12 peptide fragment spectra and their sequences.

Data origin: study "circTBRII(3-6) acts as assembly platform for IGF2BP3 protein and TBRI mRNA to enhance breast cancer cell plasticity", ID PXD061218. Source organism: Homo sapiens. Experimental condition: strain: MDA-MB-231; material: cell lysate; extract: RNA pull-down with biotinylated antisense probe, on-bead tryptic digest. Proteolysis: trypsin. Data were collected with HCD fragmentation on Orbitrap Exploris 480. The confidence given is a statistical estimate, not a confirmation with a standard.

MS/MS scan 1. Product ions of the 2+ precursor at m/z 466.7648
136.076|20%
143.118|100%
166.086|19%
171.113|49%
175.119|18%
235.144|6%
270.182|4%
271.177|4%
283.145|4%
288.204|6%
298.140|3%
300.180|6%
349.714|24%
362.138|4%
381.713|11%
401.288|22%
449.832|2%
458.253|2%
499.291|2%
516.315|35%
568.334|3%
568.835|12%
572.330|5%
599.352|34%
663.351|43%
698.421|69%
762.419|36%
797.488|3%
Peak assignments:
mz,ion
175.119,y1 +R
288.204,y2 +L
401.288,y3 +L
516.315,y4 +D
663.351,y5 +M[+15.9949]
762.419,y6 +V
381.713,y6^2
171.113,b2 +AV
270.182,b3 +V
271.177,y2-NH3
499.291,y4-NH3
599.352,y5-CH4SO
698.421,y6-CH4SO
349.714,y6-CH4SO^2
797.488,y7-CH4SO
143.118,a2
458.253,precursor-NH3^2
362.138,internal VM[+15.9949]D
Assignment: AVVM[+15.9949]DLLR - 99%
Modifications: oxidation on M4
Order not shown by the fragments: A1-V2

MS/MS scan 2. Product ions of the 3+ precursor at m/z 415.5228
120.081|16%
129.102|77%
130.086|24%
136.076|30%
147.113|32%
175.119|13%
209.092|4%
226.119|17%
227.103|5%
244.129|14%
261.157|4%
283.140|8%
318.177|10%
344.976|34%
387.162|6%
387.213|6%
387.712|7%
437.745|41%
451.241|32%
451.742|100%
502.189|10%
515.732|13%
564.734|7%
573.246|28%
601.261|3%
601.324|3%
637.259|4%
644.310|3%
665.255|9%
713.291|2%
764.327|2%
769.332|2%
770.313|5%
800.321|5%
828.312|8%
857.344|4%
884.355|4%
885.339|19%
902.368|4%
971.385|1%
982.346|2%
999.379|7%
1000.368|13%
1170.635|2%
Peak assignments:
mz,ion
147.113,y1 +K
261.157,y2 +N
318.177,y3 +G
644.310,y5 +YY
515.732,y8^2 +DRD
573.246,y9^2 +D
601.261,b5
764.327,b6 +Y
129.102,y1-H2O
130.086,y1-NH3
244.129,y2-NH3
564.734,y9-NH3^2
387.162,internal DDR
502.189,internal DDRD
136.076,Imm-Y
Assignment: VDDRDYYGNK - 99%
Modifications: none
Order not shown by the fragments: D3-D5

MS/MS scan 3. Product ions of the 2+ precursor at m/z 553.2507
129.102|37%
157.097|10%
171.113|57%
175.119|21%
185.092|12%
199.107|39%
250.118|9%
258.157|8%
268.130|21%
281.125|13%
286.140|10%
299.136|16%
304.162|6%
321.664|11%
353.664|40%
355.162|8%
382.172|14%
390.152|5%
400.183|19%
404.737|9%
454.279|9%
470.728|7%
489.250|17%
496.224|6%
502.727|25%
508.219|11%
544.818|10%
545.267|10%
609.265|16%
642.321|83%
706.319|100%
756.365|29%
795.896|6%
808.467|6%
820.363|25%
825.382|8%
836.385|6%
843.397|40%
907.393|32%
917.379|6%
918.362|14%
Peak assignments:
mz,ion
175.119,y1 +R
304.162,y2 +E
508.219,y4 +GM[+15.9949]
609.265,y5 +T
706.319,y6 +P
353.664,y6^2
820.363,y7 +N
907.393,y8 +S
502.727,y9^2 +P
199.107,b2 +TP
286.140,b3 +S
400.183,b4 +N
545.267,y5-CH4SO
642.321,y6-CH4SO
321.664,y6-CH4SO^2
756.365,y7-CH4SO
843.397,y8-CH4SO
470.728,y9-CH4SO^2
268.130,b3-H2O
382.172,b4-H2O
171.113,a2
157.097,internal PS-CO
185.092,internal PS
281.125,internal PSN-H2O
299.136,internal PSN
Assignment: TPSNPTGM[+15.9949]ER - 99%
Modifications: oxidation on M8
Order not shown by the fragments: G7-M8

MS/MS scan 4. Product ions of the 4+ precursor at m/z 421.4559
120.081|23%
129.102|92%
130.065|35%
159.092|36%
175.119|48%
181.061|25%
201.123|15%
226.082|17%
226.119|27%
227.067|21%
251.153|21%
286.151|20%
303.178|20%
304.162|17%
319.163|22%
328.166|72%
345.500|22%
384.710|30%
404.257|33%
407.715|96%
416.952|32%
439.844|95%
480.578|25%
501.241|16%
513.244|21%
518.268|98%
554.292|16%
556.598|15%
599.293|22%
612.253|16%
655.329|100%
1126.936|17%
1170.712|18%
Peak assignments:
mz,ion
175.119,y1 +R
303.178,y2 +Q
518.268,y4 +SQ
655.329,y5 +H
328.166,y5^2
384.710,y6^2 +L
599.293,y9^2 +ENW
480.578,y11^3 +NK
286.151,y2-NH3
501.241,y4-NH3
319.163,y5-H2O^2
226.082,b2-H2O
227.067,b2-NH3
416.952,precursor-H2O^4
251.153,internal LH
159.092,Imm-W
Assignment: QDNKENWLHSQQR - 99%
Modifications: none
Order not shown by the fragments: Q1-D2, N3-K4, E5-W7, S10-Q11

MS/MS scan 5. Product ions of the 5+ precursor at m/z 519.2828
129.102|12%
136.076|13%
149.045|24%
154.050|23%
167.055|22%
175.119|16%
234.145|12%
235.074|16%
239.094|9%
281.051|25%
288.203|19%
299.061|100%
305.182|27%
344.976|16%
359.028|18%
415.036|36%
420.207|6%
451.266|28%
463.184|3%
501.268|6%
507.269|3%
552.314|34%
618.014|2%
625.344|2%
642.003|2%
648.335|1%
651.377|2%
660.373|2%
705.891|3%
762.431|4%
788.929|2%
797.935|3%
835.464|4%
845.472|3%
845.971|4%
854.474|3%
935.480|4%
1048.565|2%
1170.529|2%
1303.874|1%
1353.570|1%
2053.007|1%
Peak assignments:
mz,ion
175.119,y1 +R
288.203,y2 +L
451.266,y3 +Y
552.314,y4 +T
651.377,y5 +V
835.464,y7 +PS
235.074,b2 +SM[+15.9949]
463.184,b4 +LD
136.076,Imm-Y
Assignment: SM[+15.9949]LDIVEHDLLKPHLPSVTYLR - 90%
Modifications: oxidation on M2
Order not shown by the fragments: S1-M2, L3-D4, I5-L15, P16-S17

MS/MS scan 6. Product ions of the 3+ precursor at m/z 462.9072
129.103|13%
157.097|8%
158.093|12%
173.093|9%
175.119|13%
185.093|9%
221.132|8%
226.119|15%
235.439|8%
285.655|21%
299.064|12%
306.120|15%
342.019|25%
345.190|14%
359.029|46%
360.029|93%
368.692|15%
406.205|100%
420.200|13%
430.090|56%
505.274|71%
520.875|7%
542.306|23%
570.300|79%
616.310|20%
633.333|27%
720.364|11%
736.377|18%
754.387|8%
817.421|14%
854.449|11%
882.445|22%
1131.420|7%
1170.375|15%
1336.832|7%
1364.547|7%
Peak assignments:
mz,ion
175.119,y1 +R
406.205,y4 +GSS
505.274,y5 +V
633.333,y6 +Q
720.364,y7 +S
817.421,y8 +P
345.190,b3 +STR
570.300,b5 +PQ
285.655,b5^2
754.387,b7 +PS
882.445,b8 +Q
158.093,y1-NH3
616.310,y6-NH3
736.377,b7-H2O
368.692,b7-H2O^2
542.306,a5
854.449,a8
129.103,internal VG-CO
157.097,internal VG
185.093,internal PS
226.119,internal PQ
Assignment: STRPQPSQVGSSR - 99%
Modifications: none
Order not shown by the fragments: S1-R3, P4-Q5, G10-S12

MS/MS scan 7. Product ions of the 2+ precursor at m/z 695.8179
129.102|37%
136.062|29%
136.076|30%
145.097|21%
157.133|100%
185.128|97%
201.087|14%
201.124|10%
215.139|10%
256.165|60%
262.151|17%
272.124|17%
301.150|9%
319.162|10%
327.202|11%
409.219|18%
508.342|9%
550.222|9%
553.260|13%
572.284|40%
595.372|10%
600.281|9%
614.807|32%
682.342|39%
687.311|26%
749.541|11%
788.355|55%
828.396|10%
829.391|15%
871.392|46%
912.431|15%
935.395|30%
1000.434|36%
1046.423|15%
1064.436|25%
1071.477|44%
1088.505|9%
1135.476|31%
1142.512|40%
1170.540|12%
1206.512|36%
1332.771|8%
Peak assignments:
mz,ion
262.151,y2 +SR
409.219,y3 +F
572.284,y4 +Y
687.311,y5 +D
788.355,y6 +T
935.395,y7 +M[+15.9949]
1064.436,y8 +E
1135.476,y9 +A
1206.512,y10 +A
185.128,b2 +AL
256.165,b3 +A
327.202,b4 +A
871.392,y7-CH4SO
1000.434,y8-CH4SO
1046.423,y8-H2O
1071.477,y9-CH4SO
1142.512,y10-CH4SO
157.133,a2
201.087,internal AE
272.124,internal AAE
136.076,Imm-Y
Assignment: ALAAEM[+15.9949]TDYFSR - 99%
Modifications: oxidation on M6
Order not shown by the fragments: A1-L2, S11-R12

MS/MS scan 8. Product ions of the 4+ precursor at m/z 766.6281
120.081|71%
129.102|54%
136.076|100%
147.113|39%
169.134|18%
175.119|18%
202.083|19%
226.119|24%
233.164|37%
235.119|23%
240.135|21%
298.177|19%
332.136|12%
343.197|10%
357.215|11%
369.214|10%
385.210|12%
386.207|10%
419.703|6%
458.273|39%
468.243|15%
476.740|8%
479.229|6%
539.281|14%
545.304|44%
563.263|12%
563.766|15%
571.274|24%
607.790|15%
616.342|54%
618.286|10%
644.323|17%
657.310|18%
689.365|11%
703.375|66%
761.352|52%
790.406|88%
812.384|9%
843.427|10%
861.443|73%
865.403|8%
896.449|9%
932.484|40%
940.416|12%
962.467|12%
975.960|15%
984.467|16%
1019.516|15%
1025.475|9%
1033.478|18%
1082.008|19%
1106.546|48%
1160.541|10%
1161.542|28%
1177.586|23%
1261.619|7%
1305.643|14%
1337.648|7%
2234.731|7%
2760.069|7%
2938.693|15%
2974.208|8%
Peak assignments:
mz,ion
175.119,y1 +R
458.273,y4 +PVS
545.304,y5 +S
616.342,y6 +A
703.375,y7 +S
790.406,y8 +S
861.443,y9 +A
932.484,y10 +A
1019.516,y11 +S
1106.546,y12 +S
1177.586,y13 +A
1305.643,y14 +Q
385.210,b4
644.323,b7 +TAS
984.467,b11
843.427,y9-H2O
468.243,b5-H2O
539.281,b6-H2O
357.215,a4
226.119,internal PAG
298.177,internal PVT
343.197,internal TLQ
369.214,internal PVTA
571.274,internal PVTASD
136.076,Imm-Y
Assignment: TSPVTASDPAGPSYAAATLQASSAASSASPVSR - 90%
Modifications: none
Order not shown by the fragments: T1-V4, T5-S7, D8-G11, P12-L19, P30-S32

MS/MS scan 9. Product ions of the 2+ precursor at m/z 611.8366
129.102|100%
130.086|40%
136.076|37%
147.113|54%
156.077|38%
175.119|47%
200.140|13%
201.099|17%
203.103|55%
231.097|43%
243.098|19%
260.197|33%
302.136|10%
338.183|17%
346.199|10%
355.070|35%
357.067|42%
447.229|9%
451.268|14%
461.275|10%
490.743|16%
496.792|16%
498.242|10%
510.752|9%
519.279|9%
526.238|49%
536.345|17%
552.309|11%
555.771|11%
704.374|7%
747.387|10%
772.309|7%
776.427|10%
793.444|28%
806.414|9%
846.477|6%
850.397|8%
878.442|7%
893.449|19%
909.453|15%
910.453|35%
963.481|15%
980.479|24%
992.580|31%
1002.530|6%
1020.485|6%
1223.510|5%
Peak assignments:
mz,ion
147.113,y1 +K
260.197,y2 +L
536.345,y4 +YL
793.444,y6 +QE
461.275,y7^2 +K
992.580,y8 +A
496.792,y8^2
231.097,b2 +TE
302.136,b3 +A
850.397,b7
963.481,b8 +L
129.102,y1-H2O
130.086,y1-NH3
776.427,y6-NH3
552.309,y9-H2O^2
203.103,a2
200.140,internal AK
519.279,internal EYLL
136.076,Imm-Y
Assignment: TEAKQEYLLK - 99%
Modifications: none
Order not shown by the fragments: T1-E2, Q5-E6

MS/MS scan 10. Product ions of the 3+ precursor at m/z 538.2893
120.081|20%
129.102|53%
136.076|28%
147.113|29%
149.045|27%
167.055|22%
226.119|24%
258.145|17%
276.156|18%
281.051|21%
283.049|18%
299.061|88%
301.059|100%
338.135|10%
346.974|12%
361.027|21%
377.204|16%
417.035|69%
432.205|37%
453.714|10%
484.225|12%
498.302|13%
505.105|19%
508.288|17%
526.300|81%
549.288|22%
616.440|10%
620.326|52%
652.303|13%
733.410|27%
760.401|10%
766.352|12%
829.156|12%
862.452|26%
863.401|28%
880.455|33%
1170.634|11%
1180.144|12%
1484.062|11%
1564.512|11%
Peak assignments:
mz,ion
147.113,y1 +K
276.156,y2 +E
377.204,y3 +T
549.288,y5 +AT
620.326,y6 +A
733.410,y7 +L
862.452,y8 +E
526.300,b5
880.455,b8 +PQE
129.102,y1-H2O
258.145,y2-H2O
508.288,b5-H2O
498.302,a5
Assignment: KPNSVPQELAATTEK - 99%
Modifications: none
Order not shown by the fragments: K1-V5, P6-Q7, A11-T12

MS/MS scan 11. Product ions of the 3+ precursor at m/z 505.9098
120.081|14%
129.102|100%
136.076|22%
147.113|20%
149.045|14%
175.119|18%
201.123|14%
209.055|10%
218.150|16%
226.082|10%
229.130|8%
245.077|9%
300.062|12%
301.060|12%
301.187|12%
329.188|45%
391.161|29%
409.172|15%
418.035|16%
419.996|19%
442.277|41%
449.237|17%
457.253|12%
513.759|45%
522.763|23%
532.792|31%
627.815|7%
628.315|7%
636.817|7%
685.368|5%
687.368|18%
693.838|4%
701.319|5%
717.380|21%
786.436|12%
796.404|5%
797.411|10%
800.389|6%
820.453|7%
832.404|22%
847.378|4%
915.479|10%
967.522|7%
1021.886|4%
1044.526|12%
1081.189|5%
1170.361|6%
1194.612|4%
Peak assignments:
mz,ion
147.113,y1 +K
301.187,y3 +GP
687.368,y6 +KEE
786.436,y7 +V
915.479,y8 +E
1044.526,y9 +E
522.763,y9^2
636.817,y11^2 +EV
693.838,y12^2 +N
129.102,y1-H2O
449.237,y8-H2O^2
513.759,y9-H2O^2
627.815,y11-H2O^2
226.082,b2-H2O
628.315,y11-H2O^2 M+1
Assignment: ENEVEEVKEEGPK - 99%
Modifications: none
Order not shown by the fragments: E3-V4, K8-E10, G11-P12

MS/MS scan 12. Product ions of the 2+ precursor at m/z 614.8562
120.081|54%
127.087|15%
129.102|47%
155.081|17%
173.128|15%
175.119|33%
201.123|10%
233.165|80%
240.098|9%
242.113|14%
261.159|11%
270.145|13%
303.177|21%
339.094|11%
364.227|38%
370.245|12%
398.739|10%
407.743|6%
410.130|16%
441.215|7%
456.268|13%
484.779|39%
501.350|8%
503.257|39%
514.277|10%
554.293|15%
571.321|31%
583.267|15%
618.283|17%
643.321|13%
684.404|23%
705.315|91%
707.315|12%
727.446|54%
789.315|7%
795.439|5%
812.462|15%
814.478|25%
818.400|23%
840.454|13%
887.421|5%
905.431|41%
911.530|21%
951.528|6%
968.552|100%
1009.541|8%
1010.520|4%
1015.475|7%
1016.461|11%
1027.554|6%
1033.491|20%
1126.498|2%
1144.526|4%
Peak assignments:
mz,ion
501.350,y4
727.446,y6 +PE
364.227,y6^2
814.478,y7 +S
407.743,y7^2
911.530,y8 +P
456.268,y8^2
968.552,y9 +G
484.779,y9^2
261.159,b2 +FI
129.102,y1-H2O
398.739,y7-H2O^2
951.528,y9-NH3
233.165,a2
127.087,internal GP-CO
155.081,internal GP
242.113,internal GPS
120.081,Imm-F
Assignment: FIGPSPEVVRK - 99%
Modifications: none
Order not shown by the fragments: F1-I2, P6-E7, V8-K11